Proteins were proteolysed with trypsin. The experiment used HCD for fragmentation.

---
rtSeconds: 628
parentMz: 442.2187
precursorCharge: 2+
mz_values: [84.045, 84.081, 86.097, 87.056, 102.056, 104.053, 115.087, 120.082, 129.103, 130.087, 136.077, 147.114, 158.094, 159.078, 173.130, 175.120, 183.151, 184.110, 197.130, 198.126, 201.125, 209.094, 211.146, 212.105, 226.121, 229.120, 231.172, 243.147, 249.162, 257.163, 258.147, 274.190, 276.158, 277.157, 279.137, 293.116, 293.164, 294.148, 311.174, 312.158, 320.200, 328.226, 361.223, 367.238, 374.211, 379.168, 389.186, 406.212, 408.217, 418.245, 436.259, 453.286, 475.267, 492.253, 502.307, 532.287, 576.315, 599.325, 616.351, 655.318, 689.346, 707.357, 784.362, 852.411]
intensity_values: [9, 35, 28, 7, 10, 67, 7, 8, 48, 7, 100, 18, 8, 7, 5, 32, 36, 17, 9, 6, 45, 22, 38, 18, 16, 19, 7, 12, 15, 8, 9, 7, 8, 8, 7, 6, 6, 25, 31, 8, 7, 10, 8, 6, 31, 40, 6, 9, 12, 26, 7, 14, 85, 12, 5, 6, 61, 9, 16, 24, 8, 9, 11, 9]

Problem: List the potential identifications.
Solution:
1. VEYICEK [firm, 99%]

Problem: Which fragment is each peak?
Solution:
Y immonium: 136.077
y1-18: 129.103
a2: 201.125
y3: 379.168
K-17 immonium: 84.081
L/I immonium: 86.097
y5: 655.318
b2: 229.120
y1: 147.114
y4: 492.253
y6: 784.362
E immonium: 102.056
y2-18: 258.147
E-18 immonium: 84.045
y2: 276.158
y1-17: 130.087